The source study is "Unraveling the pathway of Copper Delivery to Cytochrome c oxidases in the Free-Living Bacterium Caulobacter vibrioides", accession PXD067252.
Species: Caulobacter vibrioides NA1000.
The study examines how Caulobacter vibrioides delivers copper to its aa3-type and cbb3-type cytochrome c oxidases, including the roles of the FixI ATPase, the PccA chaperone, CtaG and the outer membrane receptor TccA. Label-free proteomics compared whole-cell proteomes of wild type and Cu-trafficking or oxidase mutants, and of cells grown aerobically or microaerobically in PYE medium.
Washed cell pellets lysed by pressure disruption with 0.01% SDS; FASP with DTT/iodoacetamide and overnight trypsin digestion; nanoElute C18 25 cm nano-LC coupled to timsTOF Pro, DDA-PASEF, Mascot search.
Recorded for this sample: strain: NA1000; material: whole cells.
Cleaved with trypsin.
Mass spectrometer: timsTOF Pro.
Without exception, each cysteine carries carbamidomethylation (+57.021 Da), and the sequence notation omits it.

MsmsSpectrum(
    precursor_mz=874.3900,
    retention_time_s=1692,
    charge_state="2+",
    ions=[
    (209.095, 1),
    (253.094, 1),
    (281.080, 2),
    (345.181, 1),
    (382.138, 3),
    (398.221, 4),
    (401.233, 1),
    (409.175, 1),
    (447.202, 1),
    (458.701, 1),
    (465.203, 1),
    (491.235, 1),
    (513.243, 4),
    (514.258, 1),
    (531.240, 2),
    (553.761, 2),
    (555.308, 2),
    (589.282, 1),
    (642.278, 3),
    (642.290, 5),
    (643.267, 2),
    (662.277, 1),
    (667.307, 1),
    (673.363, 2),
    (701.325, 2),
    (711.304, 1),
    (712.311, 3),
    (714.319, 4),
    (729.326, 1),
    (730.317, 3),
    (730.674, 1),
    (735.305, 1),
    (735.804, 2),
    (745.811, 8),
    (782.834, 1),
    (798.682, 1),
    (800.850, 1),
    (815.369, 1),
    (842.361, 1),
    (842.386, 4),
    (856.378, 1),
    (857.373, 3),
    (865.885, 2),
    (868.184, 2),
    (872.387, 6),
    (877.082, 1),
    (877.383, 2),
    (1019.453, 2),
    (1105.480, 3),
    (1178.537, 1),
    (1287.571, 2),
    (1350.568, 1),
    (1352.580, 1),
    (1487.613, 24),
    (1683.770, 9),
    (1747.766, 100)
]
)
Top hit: FIHDESFGTAAYM[Oxidation]DK
P(correct): 99%
Modifications: oxidation on M13; Elemental formula: C78H110N18O26S; Theoretical neutral mass: 1746.7559 Da; Bond coverage: 11 of 14; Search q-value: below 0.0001; From protein: Ribosome-binding factor A (rbfA, B8GWZ3); Protein positions: 111-125; Order not fixed by the main ion series: A11-Y12, M13-K15
Interpreted peaks:
m/z 409.175: y(3) +M[Oxidation]DK
m/z 643.267: y(5) +AY
m/z 714.319: y(6) +A
m/z 815.369: y(7) +T
m/z 872.387: y(8) +G
m/z 1019.453: y(9) +F
m/z 1350.568: y(12) +DES
m/z 1487.613: y(13) +H
m/z 800.850: y(14)^2+ +I
m/z 398.221: b(3) +FIH
m/z 513.243: b(4) +D
m/z 642.290: b(5) +E
m/z 729.326: b(6) +S
m/z 1105.480: b(10)
m/z 345.181: y(3)-64
m/z 735.305: y(13)-18^2+
m/z 735.804: y(13)-17^2+
m/z 711.304: b(6)-18
m/z 701.325: a(6)
m/z 842.386: parent-64^2+
m/z 865.885: parent-17^2+
m/z 1747.766: parent
m/z 382.138: internal HDE